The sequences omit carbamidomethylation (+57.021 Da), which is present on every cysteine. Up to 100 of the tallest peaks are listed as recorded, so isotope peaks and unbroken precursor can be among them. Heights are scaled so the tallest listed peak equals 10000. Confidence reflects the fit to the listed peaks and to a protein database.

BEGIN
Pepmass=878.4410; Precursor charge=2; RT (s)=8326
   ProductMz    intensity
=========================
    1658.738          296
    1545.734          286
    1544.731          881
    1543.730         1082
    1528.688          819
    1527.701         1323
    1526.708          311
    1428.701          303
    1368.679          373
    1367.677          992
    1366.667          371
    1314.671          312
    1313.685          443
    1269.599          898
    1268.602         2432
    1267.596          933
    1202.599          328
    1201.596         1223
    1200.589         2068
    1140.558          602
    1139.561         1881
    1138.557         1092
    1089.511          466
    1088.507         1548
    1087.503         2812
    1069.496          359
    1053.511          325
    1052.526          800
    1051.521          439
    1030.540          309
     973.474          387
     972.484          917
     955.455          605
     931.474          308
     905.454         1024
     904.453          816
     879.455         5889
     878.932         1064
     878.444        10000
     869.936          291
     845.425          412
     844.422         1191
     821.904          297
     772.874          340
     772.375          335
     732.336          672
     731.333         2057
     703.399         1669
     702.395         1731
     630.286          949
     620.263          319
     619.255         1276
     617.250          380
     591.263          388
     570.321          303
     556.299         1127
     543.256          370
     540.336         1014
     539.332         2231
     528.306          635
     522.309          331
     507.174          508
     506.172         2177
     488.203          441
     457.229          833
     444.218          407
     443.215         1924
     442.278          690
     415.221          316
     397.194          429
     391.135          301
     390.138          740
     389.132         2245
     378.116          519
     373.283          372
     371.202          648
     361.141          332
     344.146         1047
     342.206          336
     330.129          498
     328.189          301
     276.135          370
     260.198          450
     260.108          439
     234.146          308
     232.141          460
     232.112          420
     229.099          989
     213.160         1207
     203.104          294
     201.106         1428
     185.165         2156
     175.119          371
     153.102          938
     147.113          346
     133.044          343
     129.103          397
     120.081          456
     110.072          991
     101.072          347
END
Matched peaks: imm(Q) = 101.072; imm(H) = 110.072; y1-H2O = 129.103; y1 = 147.113; a2 = 185.165; b2 = 213.160; y2 = 234.146; b3 = 328.189; VDD internal = 330.129; DLL internal = 342.206; DDL internal = 344.146; y3 = 371.202; a4 = 415.221; b4 = 443.215; b4 13C = 444.218; DDLL internal = 457.229; a5 = 528.306; y5 = 543.256; b5 = 556.299; y6 = 630.286; y7 = 731.333; y7 13C = 732.336; y14++ = 772.375; y14++ 13C = 772.874; y15++ = 821.904; y8 = 844.422; y8 13C = 845.425; precursor-NH3++ = 869.936; precursor++ = 878.444; y9-NH3 = 955.455; y9 = 972.484; y10-H2O = 1069.496; y10 = 1087.503; y10 13C = 1088.507; y10 13C2 = 1089.511; y11 = 1200.589; y11 13C = 1201.596; y11 13C2 = 1202.599; y12 = 1313.685; b13-H2O = 1367.677; b13-H2O 13C = 1368.679; y13 = 1428.701; y14-NH3 = 1526.708; y14 = 1543.730; y14 13C = 1544.731; y14 13C2 = 1545.734
Best match: IVDDLLDQITSGDHSK (prob. 99%)
Modified residues: none | Calculated mass: 1754.8687 Da | Explained intensity: 49% | Bonds covered: 14 of 15 | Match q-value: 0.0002 | From protein: Bromodomain-containing protein 9 (BRD9, A0A8V0XVB3) | Taxon: Gallus gallus | Observed mass: 1754.867 Da | Order taken from the database: G12-D13

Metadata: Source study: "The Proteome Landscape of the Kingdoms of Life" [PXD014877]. Cleavage enzyme: trypsin. Recorded with HCD fragmentation (instrument: Q Exactive).